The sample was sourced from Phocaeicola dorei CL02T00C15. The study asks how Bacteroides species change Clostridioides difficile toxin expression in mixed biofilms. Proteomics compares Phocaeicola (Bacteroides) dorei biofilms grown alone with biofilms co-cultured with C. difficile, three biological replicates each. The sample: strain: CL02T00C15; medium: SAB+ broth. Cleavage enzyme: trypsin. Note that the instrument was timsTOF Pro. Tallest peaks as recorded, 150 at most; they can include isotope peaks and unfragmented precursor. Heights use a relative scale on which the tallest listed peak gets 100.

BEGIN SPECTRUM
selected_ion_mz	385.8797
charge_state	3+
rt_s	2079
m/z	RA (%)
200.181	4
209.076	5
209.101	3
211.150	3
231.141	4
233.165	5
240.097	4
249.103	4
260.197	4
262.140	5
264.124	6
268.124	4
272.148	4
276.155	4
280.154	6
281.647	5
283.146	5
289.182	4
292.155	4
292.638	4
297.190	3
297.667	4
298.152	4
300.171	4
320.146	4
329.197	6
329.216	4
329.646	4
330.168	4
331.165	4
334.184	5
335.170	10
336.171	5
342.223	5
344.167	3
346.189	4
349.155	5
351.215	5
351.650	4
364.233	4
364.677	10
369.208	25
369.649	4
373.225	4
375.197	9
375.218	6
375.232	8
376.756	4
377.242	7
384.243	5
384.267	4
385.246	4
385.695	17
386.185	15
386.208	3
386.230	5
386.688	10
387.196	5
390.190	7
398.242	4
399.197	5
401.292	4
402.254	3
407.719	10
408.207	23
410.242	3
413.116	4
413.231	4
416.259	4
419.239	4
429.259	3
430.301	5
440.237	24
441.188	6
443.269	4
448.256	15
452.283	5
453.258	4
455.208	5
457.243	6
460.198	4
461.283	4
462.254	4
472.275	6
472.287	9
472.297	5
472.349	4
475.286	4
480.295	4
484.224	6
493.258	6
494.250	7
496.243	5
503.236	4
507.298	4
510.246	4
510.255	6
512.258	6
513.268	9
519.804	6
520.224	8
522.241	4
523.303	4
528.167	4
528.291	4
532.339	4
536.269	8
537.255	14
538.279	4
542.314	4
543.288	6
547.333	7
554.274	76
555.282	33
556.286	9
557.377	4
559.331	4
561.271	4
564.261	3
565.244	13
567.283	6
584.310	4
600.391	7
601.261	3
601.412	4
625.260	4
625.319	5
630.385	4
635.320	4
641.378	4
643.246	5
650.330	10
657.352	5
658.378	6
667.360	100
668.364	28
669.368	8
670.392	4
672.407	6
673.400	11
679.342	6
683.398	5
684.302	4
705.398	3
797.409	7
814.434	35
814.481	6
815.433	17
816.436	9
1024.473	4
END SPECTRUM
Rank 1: IEVFLNAHGR
Match confidence: fairly high, 90%
Molecular formula: C52H82N16O14 | Calculated mass: 1154.6196 Da | Error: -2.0 ppm | Explained intensity: 36% | Backbone bonds with an ion: 4 of 9 | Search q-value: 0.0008 | Measured neutral mass: 1154.617 Da
Fragment annotation:
272.15  y7+++
334.18  y6++
407.72  y7++
440.24  y4
513.27  y9-NH3++
537.26  y5-NH3
554.27  y5
555.28  y5 M+1
556.29  y5 M+2
650.33  y6-NH3
667.36  y6
668.36  y6 M+1
669.37  y6 M+2
797.41  y7-NH3
814.43  y7
815.43  y7 M+1
816.44  y7 M+2